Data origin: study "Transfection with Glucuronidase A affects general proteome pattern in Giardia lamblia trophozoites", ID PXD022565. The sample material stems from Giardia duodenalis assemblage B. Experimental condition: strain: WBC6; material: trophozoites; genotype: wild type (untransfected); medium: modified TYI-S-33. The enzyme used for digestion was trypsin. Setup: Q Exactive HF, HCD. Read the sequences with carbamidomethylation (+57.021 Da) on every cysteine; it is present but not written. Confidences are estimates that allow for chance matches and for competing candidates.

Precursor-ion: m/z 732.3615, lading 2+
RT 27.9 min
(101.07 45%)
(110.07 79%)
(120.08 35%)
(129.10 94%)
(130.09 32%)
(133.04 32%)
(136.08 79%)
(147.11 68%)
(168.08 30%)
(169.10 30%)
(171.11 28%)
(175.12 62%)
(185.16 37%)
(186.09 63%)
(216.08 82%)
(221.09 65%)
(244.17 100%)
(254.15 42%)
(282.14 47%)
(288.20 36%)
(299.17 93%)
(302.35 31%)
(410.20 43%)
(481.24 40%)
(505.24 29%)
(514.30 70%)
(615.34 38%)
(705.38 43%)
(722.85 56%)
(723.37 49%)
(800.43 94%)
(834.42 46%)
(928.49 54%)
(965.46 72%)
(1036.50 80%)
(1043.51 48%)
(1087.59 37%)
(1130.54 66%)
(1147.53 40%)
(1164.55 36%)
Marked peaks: imm(Q) at 101.07 | imm(Y) at 136.08 | y1 at 175.12 | b2 at 221.09 | y2 at 288.20 | y4 at 514.30 | y5 at 615.34 | precursor-18^2 at 723.37 | y7 at 800.43 | y8 at 928.49 | y9 at 1043.51 | y10 at 1130.54
Proposed peptides:
- YGLSDQGQTPEIR 0.99
Mods: none; Chemical formula: C62H98N18O23; Precursor mass error: +2.2 ppm; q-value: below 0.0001; Precursor neutral mass: 1462.708 Da
Likely also present: QGIQAMETQDTLK, 2+, precursor 731.86. Ions: y1 at 147.11 | b2 at 186.09 | b3 at 299.17 | y6 at 705.38 | y7 at 834.42 | y8 at 965.46 | y9 at 1036.50 | y10 at 1164.55